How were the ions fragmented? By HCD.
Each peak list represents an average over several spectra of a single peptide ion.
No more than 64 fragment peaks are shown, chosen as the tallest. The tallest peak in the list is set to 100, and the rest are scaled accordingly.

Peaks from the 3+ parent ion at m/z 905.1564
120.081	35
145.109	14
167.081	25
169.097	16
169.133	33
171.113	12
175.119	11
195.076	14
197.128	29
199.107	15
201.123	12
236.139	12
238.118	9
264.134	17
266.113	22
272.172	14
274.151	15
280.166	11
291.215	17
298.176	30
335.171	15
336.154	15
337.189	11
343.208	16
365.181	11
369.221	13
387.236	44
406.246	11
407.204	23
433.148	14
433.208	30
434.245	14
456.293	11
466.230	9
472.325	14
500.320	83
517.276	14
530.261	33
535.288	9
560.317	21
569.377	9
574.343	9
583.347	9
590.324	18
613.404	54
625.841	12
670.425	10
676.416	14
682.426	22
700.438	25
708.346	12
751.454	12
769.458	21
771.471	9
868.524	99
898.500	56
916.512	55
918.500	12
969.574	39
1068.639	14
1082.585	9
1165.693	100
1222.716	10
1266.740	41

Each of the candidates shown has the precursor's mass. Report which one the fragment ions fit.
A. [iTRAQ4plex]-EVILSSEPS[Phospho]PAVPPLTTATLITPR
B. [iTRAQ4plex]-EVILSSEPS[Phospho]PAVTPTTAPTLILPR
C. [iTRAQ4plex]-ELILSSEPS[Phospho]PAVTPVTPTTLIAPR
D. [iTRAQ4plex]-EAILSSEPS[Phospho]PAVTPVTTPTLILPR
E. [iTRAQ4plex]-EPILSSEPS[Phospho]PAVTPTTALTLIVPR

Option C: [iTRAQ4plex]-ELILSSEPS[Phospho]PAVTPVTPTTLIAPR. The number of matched b and y ions is 5 for A, 3 for B, 19 for C, 3 for D and 3 for E.

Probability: 95%
Fragment matches:
1165.693  y11
868.524  y8
500.320  b3
898.500  b7-H2O
916.512  b7
613.404  b4
387.236  b2
1266.740  y12
969.574  y9
169.133  int. PV-CO
298.176  int. VTP
197.128  int. PV
700.438  b5
682.426  b5-H2O
769.458  b6-H2O
343.208  y3
169.097  int. PA
199.107  int. TP
274.151  b1
433.148  int. PS[Phospho]PA
472.325  a3
272.172  y2
145.109  tag ion
1068.639  y10
369.221  b2-H2O
201.123  int. LS
171.113  int. AV
280.166  int. VTP-H2O
175.119  y1
456.293  y4
670.425  y6
569.377  y5
1082.585  b9-H3PO4
771.471  y7
583.347  y11++
574.343  y11-H2O++